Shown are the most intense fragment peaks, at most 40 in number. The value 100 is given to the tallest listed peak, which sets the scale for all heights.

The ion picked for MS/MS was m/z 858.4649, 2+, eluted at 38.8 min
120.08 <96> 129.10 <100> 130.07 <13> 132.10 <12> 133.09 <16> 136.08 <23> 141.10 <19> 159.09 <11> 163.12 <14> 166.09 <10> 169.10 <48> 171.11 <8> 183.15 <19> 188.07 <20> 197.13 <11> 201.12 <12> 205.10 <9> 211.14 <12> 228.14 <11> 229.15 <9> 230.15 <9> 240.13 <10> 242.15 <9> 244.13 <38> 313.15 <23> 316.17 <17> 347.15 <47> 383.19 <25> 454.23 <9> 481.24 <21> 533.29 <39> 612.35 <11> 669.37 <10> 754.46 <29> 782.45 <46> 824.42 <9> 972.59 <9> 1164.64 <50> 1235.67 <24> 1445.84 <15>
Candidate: RDGVAIGLPLGDAPAFF
Est. probability: 0.90
Competing matches: -
Modifications: none
Bond coverage: 7 of 16
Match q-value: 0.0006
From protein: Putative Nitrite oxidoreductase, membrane subunit (NITMOv2_3617, A0A0K2GGP7)
Protein's organism: Nitrospira moscoviensis
Precursor neutral mass: 1714.915 Da
Residues whose order the peaks leave open: R1-I6, P9-D12, P14-A15
Annotated peaks: Imm-F = 120.08, y1 = 166.09, int GVA = 228.14, int APA = 240.13, int AIG = 242.15, y2 = 313.15, int PAF = 316.17, int PLGD = 383.19, int PLGDA = 454.23, y4 = 481.24, b6 = 612.35, b7 = 669.37, a8 = 754.46, b8 = 782.45, b12 = 1164.64, b13 = 1235.67

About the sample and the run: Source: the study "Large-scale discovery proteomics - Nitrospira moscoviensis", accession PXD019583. Taxon: Nitrospira moscoviensis. Sample details: strain: M-1; genome: NZ_CP011801.1; material: cells; medium: NOB mineral salts medium with nitrite; setting: membrane bioreactor, steady state; extract: membrane protein fraction (DDM solubilised). Cleavage enzyme: chymotrypsin. Acquisition was done on Q Exactive.